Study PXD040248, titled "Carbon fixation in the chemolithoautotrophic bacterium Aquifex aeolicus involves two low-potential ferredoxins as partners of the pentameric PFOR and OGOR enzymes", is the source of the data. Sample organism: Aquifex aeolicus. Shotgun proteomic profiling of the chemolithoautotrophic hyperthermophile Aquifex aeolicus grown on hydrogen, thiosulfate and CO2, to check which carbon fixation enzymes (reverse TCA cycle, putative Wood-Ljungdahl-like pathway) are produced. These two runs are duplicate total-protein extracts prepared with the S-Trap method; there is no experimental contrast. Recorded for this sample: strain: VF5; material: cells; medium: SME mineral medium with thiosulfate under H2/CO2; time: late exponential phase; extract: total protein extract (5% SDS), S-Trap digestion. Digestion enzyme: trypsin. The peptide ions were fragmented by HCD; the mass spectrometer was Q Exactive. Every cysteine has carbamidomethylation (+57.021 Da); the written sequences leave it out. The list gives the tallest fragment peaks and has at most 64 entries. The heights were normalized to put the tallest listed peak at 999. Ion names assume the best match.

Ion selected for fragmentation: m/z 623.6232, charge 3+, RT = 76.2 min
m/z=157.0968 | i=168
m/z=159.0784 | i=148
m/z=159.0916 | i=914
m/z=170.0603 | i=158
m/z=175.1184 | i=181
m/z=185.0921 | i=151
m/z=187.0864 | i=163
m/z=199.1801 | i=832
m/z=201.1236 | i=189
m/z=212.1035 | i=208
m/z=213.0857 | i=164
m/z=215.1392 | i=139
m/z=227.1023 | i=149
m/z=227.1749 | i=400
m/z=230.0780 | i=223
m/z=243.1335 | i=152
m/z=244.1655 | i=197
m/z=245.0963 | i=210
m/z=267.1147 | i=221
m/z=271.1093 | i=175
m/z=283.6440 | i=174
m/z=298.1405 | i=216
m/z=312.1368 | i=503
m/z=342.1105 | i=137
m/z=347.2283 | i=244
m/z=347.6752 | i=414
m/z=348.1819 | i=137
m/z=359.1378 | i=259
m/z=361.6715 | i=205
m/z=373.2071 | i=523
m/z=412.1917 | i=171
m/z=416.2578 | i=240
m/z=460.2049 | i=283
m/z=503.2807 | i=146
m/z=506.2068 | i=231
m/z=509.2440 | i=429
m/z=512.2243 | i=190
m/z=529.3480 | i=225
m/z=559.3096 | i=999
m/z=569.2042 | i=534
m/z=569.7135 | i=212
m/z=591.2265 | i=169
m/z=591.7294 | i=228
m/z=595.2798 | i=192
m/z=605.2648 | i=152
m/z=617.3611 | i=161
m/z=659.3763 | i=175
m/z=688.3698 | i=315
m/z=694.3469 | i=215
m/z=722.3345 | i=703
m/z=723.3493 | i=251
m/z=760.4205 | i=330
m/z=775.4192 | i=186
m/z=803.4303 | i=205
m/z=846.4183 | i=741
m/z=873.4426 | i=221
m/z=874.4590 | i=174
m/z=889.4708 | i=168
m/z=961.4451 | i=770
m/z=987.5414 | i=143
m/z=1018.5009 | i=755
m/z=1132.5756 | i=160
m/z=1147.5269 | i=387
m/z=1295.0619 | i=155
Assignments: imm. W 159.0916; b6++ 312.1368; y3+ 347.2283; b7++ 361.6715; b5+ 460.2049; b9++ 512.2243; y5+ 559.3096; b7+ 722.3345; y8+ 846.4183; y9+ 961.4451; y10+ 1147.5269
Rank 1: GAHGHYVWDGTEPDSLK, 90%
Modified residues: none | Elemental formula: C83H117N23O27 | Mass error: -0.6 ppm | Intensity explained: 32% | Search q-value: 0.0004 | From protein: NADH-quinone oxidoreductase subunit I (nuoI, O67337) | Position in protein: 56-72 | Order not fixed by the main ion series: G1-H5, G10-E12, P13-D14, S15-K17